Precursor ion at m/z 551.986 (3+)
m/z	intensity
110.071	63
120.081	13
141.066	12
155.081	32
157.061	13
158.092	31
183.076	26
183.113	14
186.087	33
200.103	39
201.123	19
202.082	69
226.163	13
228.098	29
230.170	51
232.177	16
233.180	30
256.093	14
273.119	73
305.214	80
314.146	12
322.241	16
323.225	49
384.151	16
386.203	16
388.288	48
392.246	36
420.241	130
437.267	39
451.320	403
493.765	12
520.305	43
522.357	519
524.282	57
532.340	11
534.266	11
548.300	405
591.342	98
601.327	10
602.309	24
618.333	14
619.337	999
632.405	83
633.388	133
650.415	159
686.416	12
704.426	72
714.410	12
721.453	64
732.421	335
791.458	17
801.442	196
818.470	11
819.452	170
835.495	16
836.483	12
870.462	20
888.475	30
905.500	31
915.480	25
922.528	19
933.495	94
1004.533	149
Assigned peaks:
mz,ion
451.320,y1
226.163,y1++
522.357,y2
650.415,y3
721.453,y4
835.495,y5
922.528,y6
420.241,b1
548.300,b2
619.337,b3
732.421,b4
819.452,b5
933.495,b6
1004.533,b7
632.405,y3-H2O
633.388,y3-NH3
704.426,y4-NH3
818.470,y5-NH3
905.500,y6-NH3
601.327,b3-H2O
602.309,b3-NH3
714.410,b4-H2O
801.442,b5-H2O
915.480,b6-H2O
392.246,a1
520.305,a2
591.342,a3
791.458,a5
158.092,int NA-CO
183.113,int LS-H2O
186.087,int NA
200.103,int QA
201.123,int LS
202.082,int SN
273.119,int SNA
314.146,int NAQ
386.203,int ALSN
305.214,tag ion
Candidate peptides:
  [TMTpro]-DQALSNAQAK[TMTpro]: 99%
Modified residues: a TMTpro tag on the N-terminus and a TMTpro tag on K10; Formula: C58[13C]14H122N16[15N]4O23; Calculated monoisotopic mass: 1652.9343 Da; Matched intensity: 88%; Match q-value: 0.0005; Protein: Angiomotin (Amot, A0A0G2JX94); Observed mass: 1652.936 Da

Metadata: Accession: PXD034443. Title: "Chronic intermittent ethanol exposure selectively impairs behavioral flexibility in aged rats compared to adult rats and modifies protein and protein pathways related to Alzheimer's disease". The specimen is from Rattus norvegicus. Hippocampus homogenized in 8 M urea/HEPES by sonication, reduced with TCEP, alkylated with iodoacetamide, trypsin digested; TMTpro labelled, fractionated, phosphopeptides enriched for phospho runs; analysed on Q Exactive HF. Sample details: material: hippocampus; time: aged (70 weeks old at start); tmt mix: ethanol gavage and water gavage rats; fraction: 23. The digesting enzyme was trypsin. The mass spectrometer was Q Exactive HF.